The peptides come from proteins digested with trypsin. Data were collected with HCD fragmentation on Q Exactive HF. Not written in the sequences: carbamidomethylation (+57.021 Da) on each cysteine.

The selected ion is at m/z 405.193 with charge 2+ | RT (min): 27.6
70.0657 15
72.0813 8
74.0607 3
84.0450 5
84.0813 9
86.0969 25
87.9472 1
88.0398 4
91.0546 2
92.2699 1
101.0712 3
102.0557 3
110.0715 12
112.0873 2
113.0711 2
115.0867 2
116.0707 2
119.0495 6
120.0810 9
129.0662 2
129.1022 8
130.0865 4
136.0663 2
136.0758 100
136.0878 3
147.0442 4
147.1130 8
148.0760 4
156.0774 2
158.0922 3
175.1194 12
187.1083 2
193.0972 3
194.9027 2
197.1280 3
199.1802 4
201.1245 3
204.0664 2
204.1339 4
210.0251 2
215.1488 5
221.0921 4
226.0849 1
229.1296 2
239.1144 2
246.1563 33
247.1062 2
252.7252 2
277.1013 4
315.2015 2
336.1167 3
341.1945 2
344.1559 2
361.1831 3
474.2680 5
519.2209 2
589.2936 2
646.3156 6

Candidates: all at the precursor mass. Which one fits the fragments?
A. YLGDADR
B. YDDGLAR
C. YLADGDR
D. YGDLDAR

(D)
Ion matches (b and y): 3 for A, 3 for B, 2 for C and 8 for D.

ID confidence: 99%
Fragment annotation:
136.08,immonium Y
246.16,y2
86.10,immonium L/I
175.12,y1
646.32,y6
474.27,y4
221.09,b2
88.04,immonium D
193.10,a2
158.09,y1-NH3
361.18,y3
336.12,b3
589.29,y5
344.16,y3-NH3
112.09,immonium R-NH3
229.13,y2-NH3